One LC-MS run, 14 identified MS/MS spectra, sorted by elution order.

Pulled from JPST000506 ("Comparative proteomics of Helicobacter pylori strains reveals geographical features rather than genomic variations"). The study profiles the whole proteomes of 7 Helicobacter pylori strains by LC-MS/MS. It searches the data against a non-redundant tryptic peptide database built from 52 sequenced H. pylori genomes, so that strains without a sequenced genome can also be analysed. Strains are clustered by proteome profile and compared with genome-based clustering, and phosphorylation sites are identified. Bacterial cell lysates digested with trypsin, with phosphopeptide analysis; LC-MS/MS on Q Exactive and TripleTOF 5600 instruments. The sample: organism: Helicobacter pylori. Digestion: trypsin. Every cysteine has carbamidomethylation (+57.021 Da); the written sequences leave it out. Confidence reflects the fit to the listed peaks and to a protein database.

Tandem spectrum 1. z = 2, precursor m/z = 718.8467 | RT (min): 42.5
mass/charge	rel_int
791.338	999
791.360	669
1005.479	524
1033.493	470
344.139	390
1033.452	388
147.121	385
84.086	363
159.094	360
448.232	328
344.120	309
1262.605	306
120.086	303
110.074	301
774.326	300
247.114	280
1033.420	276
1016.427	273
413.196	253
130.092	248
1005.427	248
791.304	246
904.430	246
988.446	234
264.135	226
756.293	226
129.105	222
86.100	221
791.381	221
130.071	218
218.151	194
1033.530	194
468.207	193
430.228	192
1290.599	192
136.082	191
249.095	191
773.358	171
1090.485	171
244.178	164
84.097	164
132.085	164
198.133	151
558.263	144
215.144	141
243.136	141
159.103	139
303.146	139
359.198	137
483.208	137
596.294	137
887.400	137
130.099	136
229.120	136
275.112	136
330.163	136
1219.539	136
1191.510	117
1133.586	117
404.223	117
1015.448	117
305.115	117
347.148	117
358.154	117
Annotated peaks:
| m/z | ion |
|---|---|
| 218.151 | y2 +AK |
| 404.223 | y3 +W |
| 448.232 | b3 +QYR |
| 791.360 | b6 +PMD |
| 904.430 | b7 +I |
| 1033.493 | b8 +E |
| 1219.539 | b9 +W |
| 1290.599 | b10 +A |
| 129.105 | y1-H2O |
| 275.112 | b2-NH3 |
| 430.228 | b3-H2O |
| 330.163 | b5-NH3(2+) |
| 773.358 | b6-H2O |
| 774.326 | b6-NH3 |
| 887.400 | b7-NH3 |
| 1015.448 | b8-H2O |
| 1016.427 | b8-NH3 |
| 264.135 | a2 |
| 1005.479 | a8 |
| 1262.605 | a10 |
| 159.094 | W immonium |
Call: QYRPMDIEWAK
P(correct): 0.99
Modified residues: none

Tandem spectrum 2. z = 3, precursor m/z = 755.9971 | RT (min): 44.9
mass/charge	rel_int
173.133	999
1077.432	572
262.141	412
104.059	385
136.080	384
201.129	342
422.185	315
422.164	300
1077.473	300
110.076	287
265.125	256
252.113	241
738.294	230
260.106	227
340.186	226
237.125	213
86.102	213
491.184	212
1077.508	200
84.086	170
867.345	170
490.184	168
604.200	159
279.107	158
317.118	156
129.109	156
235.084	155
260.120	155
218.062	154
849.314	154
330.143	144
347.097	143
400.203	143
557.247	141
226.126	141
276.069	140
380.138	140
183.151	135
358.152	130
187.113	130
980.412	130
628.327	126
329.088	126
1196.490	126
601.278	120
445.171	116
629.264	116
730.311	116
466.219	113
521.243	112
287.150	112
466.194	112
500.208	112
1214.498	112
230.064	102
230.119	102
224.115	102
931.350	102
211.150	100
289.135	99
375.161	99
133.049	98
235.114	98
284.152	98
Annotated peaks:
| m/z | ion |
|---|---|
| 262.141 | y2 +DK |
| 422.164 | y3 +C |
| 521.243 | y4 +V |
| 738.294 | y6 +CG |
| 867.345 | y7 +E |
| 980.412 | y8 +L |
| 1077.473 | y9 +P |
| 1214.498 | y10 +H |
| 201.129 | b2 +SI |
| 252.113 | y4-H2O(2+) |
| 849.314 | y7-H2O |
| 1196.490 | y10-H2O |
| 173.133 | a2 |
| 340.186 | internal PLE |
| 557.247 | internal PLECG |
Call: SIMQTYDVNHPLECGVCDK
P(correct): 0.99
Modified residues: only the fixed ones

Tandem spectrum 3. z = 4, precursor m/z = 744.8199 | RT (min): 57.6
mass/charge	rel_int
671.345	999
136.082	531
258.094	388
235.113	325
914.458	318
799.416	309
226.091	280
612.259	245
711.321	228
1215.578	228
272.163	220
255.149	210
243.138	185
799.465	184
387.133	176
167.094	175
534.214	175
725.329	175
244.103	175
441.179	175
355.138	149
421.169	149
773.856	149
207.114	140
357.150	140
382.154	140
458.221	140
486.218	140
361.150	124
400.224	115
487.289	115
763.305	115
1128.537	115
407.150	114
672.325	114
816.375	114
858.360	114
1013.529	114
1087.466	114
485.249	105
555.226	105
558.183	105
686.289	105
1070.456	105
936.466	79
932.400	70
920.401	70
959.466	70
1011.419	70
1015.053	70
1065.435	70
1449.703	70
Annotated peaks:
| m/z | ion |
|---|---|
| 272.163 | y2 +PR |
| 400.224 | y3 +Q |
| 671.345 | y6 +PSS |
| 799.465 | y7 +K |
| 914.458 | y8 +D |
| 1013.529 | y9 +V |
| 1128.537 | y10 +D |
| 1215.578 | y11 +S |
| 1449.703 | y13 +SF |
| 725.329 | y13(2+) |
| 773.856 | y14(2+) +P |
| 407.150 | b3 +ENY |
| 763.305 | b6 +PCV |
| 255.149 | y2-NH3 |
| 486.218 | b4-H2O |
| 357.150 | internal PCV |
| 458.221 | internal DVDK |
| 534.214 | internal PSFSD |
Call: ENYPCVEGGYCTPSFSDVDKPSSQPR
P(correct): 0.90
Modified residues: only the fixed ones

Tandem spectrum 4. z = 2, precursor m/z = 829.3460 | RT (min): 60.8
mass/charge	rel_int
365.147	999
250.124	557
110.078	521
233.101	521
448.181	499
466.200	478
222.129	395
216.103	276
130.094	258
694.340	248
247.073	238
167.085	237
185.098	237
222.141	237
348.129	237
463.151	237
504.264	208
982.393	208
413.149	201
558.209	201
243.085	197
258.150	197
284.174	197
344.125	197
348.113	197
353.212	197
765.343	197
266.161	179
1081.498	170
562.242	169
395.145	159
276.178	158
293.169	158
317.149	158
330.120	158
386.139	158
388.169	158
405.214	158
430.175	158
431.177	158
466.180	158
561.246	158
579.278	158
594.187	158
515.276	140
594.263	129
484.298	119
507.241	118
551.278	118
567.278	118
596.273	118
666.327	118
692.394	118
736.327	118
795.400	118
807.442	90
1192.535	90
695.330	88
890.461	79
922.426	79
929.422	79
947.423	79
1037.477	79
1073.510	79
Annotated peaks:
| m/z | ion |
|---|---|
| 504.264 | y4 |
| 736.327 | y6 +TM |
| 982.393 | y8 +MD |
| 1081.498 | y9 +V |
| 258.150 | y2-H2O |
| 1192.535 | y10-NH3 |
| 596.273 | y10-H2O(2+) |
| 243.085 | b2-H2O |
| 344.125 | b3-H2O |
| 233.101 | a2 |
Call: EMTSQVMDTMDIEK
P(correct): 0.90
Modified residues: none

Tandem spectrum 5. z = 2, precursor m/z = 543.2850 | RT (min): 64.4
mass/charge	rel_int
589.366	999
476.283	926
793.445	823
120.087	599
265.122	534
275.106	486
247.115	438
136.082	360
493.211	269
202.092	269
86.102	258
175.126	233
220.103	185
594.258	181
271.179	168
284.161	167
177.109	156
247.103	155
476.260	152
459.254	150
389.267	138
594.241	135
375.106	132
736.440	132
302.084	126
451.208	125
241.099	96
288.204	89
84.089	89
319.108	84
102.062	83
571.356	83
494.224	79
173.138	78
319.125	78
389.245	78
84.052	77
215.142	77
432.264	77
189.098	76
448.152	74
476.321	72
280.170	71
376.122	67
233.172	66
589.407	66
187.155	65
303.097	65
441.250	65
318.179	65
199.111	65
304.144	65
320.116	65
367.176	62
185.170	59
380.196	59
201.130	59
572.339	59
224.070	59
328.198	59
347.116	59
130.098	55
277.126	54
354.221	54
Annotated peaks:
| m/z | ion |
|---|---|
| 175.126 | y1 +R |
| 288.204 | y2 +L |
| 389.245 | y3 +T |
| 476.283 | y4 +S |
| 589.366 | y5 +I |
| 736.440 | y6 +F |
| 793.445 | y7 +G |
| 271.179 | y2-NH3 |
| 459.254 | y4-NH3 |
| 571.356 | y5-H2O |
| 572.339 | y5-NH3 |
| 275.106 | b2-H2O |
| 265.122 | a2 |
| 215.142 | internal TL |
| 318.179 | internal GFI |
Call: EYGFISTLR
P(correct): 0.99
Modified residues: none

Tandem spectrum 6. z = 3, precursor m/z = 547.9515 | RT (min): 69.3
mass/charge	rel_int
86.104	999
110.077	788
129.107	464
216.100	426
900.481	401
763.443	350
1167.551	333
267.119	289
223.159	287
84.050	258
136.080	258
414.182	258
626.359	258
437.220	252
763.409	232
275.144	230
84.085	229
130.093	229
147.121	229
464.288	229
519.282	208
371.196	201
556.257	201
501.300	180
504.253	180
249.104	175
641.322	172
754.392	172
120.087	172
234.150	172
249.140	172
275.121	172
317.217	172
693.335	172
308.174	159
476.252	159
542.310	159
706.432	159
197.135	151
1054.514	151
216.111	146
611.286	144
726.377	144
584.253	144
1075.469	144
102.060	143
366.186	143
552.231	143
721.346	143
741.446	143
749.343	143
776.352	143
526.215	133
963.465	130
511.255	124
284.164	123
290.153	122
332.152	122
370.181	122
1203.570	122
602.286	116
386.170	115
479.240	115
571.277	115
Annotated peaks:
| m/z | ion |
|---|---|
| 317.217 | y3 +GIK |
| 464.288 | y4 +F |
| 706.432 | y6 +IE |
| 763.443 | y7 +G |
| 900.481 | y8 +H |
| 519.282 | y9(2+) +H |
| 216.100 | b2 +TN |
| 476.252 | b4 +IF |
Call: TNIFEHHGIEFGIK
P(correct): 0.99
Modified residues: none

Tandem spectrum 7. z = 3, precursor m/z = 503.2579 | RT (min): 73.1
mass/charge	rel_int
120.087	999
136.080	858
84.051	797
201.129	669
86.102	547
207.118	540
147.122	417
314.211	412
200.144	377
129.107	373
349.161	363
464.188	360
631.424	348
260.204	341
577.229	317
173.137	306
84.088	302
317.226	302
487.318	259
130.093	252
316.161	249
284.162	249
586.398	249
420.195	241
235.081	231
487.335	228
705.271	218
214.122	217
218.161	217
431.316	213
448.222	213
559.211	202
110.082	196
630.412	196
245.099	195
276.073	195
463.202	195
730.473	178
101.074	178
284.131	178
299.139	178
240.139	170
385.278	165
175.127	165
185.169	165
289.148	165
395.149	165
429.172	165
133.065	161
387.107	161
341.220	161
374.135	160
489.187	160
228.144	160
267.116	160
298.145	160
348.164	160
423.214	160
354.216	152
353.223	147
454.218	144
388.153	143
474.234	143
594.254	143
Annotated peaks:
| m/z | ion |
|---|---|
| 260.204 | y2 +LK |
| 487.318 | y4 +NI |
| 586.398 | y5 +V |
| 448.222 | b4 |
| 316.161 | b3-H2O |
| 101.074 | Q immonium |
Call: VSFNAQDCVNILK
P(correct): 0.90
Modified residues: only the fixed ones

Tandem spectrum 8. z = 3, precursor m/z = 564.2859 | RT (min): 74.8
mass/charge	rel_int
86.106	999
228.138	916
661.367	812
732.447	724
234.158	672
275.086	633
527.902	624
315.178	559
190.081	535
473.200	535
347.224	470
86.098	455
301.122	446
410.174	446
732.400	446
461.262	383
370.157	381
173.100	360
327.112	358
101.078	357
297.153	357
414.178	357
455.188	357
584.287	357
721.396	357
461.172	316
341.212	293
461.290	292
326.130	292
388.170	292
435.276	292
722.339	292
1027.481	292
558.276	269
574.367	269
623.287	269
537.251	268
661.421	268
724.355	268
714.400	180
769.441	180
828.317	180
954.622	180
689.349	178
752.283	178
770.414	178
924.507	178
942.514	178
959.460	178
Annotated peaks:
| m/z | ion |
|---|---|
| 347.224 | y3 +LSK |
| 461.262 | y4 +N |
| 574.367 | y5 +I |
| 661.367 | y6 +S |
| 732.447 | y7 +A |
| 301.122 | b3 +DGQ |
| 473.200 | b5 +TA |
| 959.460 | b9 |
| 714.400 | y7-H2O |
| 942.514 | y9-NH3 |
| 455.188 | b5-H2O |
| 828.317 | b8-H2O |
| 558.276 | precursor-H2O(3+) |
| 388.170 | internal CNL |
| 86.098 | L/I immonium |
Call: DGQTAVCNLASINLSK
P(correct): 0.90
Modified residues: only the fixed ones

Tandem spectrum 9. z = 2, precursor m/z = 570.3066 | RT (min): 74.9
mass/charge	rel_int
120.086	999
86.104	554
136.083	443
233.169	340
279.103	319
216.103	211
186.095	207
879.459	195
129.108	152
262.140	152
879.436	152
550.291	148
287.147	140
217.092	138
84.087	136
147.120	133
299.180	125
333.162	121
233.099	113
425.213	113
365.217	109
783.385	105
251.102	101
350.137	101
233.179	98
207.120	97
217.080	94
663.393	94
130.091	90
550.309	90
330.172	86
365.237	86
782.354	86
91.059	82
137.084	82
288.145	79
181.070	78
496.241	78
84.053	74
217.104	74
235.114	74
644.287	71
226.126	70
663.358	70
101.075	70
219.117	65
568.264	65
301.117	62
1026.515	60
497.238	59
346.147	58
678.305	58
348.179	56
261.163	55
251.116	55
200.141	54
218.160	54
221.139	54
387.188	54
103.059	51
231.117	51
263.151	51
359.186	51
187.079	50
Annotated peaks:
| m/z | ion |
|---|---|
| 365.217 | y3 +FAK |
| 550.291 | y5 +GQ |
| 663.393 | y6 +I |
| 879.459 | y8 +SE |
| 1026.515 | y9 +F |
| 261.163 | b2 +LF |
| 348.179 | b3 +S |
| 130.091 | y1-NH3 |
| 200.141 | y2-H2O |
| 330.172 | b3-H2O |
| 233.169 | a2 |
Call: LFSEIGQFAK
P(correct): 0.99
Modified residues: none

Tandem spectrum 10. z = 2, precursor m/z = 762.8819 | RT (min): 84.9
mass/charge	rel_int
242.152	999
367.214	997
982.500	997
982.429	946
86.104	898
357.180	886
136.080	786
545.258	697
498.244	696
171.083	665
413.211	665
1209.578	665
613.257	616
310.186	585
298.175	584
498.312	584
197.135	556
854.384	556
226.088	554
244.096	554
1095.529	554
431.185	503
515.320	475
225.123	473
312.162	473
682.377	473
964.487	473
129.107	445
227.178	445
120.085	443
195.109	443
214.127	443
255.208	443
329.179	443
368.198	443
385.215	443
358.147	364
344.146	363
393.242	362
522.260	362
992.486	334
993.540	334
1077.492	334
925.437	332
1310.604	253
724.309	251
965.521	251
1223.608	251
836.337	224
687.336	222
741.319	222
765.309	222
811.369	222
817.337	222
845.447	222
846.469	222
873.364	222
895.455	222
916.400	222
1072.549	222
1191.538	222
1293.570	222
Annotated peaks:
| m/z | ion |
|---|---|
| 310.186 | y2 +YK |
| 498.244 | y4 +MG |
| 613.257 | y5 +D |
| 741.319 | y6 +Q |
| 854.384 | y7 +L |
| 925.437 | y8 +A |
| 982.500 | y9 +G |
| 1095.529 | y10 +L |
| 1209.578 | y11 +N |
| 1310.604 | y12 +T |
| 724.309 | y6-NH3 |
| 964.487 | y9-H2O |
| 1077.492 | y10-H2O |
| 1191.538 | y11-H2O |
| 1293.570 | y12-NH3 |
| 197.135 | b2-H2O |
| 298.175 | b3-H2O |
| 413.211 | b4-NH3 |
| 895.455 | b9-NH3 |
| 242.152 | internal LGA |
| 329.179 | internal TNL |
Call: LTTNLGALQDMGYK
P(correct): 0.99
Modified residues: none

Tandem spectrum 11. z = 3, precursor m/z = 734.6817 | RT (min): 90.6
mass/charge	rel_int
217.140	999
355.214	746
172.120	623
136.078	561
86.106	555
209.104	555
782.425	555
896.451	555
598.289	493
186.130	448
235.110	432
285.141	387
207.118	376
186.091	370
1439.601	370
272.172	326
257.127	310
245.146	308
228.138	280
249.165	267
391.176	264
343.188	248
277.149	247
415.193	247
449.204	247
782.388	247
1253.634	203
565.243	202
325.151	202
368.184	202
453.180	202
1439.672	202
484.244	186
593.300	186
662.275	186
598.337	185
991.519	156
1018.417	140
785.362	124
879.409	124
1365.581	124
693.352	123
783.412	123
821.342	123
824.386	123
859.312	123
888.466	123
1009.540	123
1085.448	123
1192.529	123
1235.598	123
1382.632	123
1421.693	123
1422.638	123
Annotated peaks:
| m/z | ion |
|---|---|
| 355.214 | y3 +HAK |
| 484.244 | y4 +E |
| 598.289 | y5 +N |
| 782.425 | y7 +AL |
| 896.451 | y8 +N |
| 1009.540 | y9 +L |
| 1253.634 | y11 +ED |
| 1382.632 | y12 +E |
| 1439.672 | y13 +G |
| 693.352 | y6-H2O |
| 879.409 | y8-NH3 |
| 991.519 | y9-H2O |
| 1235.598 | y11-H2O |
| 1365.581 | y12-NH3 |
| 1421.693 | y13-H2O |
| 1422.638 | y13-NH3 |
| 217.140 | a2 |
| 257.127 | internal AAN |
| 136.078 | Y immonium |
Call: MIYAANVGEEDLNALNEHAK
P(correct): 0.90
Modified residues: none

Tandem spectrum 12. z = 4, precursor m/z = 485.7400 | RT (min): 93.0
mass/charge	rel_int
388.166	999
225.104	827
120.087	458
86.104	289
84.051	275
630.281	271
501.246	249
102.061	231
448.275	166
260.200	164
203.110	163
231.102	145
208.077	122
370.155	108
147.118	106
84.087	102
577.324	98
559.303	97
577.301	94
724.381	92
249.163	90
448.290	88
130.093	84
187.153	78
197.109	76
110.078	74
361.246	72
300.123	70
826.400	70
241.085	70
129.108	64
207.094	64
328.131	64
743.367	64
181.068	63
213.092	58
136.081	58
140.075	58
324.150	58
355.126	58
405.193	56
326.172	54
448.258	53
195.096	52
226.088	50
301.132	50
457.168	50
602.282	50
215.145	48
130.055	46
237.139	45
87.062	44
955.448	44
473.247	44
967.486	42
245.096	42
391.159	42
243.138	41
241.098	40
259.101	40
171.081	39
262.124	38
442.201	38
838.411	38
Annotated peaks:
| m/z | ion |
|---|---|
| 147.118 | y1 +K |
| 260.200 | y2 +I |
| 361.246 | y3 +T |
| 448.275 | y4 +S |
| 577.324 | y5 +E |
| 724.381 | y6 +F |
| 838.411 | y7 +N |
| 967.486 | y8 +E |
| 225.104 | b2 +SH |
| 388.166 | b3 +Y |
| 501.246 | b4 +I |
| 630.281 | b5 +E |
| 743.367 | b6 +L |
| 559.303 | y5-H2O |
| 207.094 | b2-H2O |
| 370.155 | b3-H2O |
| 826.400 | b7-H2O |
| 955.448 | b8-H2O |
| 197.109 | a2 |
| 473.247 | a4 |
| 213.092 | internal TE-H2O |
| 231.102 | internal TE |
| 243.138 | internal IE |
| 262.124 | internal NF |
| 301.132 | internal HY |
| 391.159 | internal ENF |
Call: SHYIELTEENFESTIK
P(correct): 0.99
Modified residues: none

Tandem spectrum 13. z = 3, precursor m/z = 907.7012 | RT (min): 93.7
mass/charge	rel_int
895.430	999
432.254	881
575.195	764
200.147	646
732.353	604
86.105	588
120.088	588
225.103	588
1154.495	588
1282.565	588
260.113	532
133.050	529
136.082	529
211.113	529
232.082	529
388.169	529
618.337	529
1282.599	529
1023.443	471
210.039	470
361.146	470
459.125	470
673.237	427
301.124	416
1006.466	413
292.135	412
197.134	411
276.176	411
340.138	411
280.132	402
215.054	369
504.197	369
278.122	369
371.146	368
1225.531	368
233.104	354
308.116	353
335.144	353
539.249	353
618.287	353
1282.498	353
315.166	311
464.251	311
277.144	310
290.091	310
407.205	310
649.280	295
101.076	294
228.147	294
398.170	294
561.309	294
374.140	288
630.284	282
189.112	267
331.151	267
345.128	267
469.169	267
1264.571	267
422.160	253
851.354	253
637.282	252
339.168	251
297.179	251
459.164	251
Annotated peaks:
| m/z | ion |
|---|---|
| 276.176 | y2 +TR |
| 432.254 | y4 +GV |
| 561.309 | y5 +E |
| 618.337 | y6 +G |
| 732.353 | y7 +N |
| 895.430 | y8 +Y |
| 1154.495 | y10 +MQ |
| 1225.531 | y11 +A |
| 1282.599 | y12 +G |
| 232.082 | b2 +AC |
| 1006.466 | y9-NH3 |
| 1264.571 | y12-H2O |
| 260.113 | internal GAM |
| 331.151 | internal AMQ |
| 335.144 | internal YNG |
| 388.169 | internal GAMQ |
Call: ACEMQNGGGCFNLGAMQYNGEGVTR
P(correct): 0.90
Modified residues: only the fixed ones

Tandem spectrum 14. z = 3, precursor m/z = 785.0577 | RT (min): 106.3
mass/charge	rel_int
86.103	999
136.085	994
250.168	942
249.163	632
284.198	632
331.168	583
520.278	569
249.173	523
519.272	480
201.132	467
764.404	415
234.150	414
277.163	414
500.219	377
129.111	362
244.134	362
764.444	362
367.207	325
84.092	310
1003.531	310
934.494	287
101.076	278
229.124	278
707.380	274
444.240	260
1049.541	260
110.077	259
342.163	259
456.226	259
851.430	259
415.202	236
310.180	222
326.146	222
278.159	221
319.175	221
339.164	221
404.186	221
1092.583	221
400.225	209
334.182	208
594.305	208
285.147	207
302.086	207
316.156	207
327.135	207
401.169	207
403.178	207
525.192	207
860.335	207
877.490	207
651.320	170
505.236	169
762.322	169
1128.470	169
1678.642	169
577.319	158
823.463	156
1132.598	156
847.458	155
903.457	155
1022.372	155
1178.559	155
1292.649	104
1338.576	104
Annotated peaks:
| m/z | ion |
|---|---|
| 310.180 | y2 +YK |
| 367.207 | y3 +G |
| 594.305 | y5 +QV |
| 707.380 | y6 +I |
| 764.444 | y7 +G |
| 877.490 | y8 +I |
| 934.494 | y9 +G |
| 577.319 | y5-NH3 |
Call: MGIISSQTNNGAMNGIGIQVGYK
P(correct): 0.90
Modified residues: none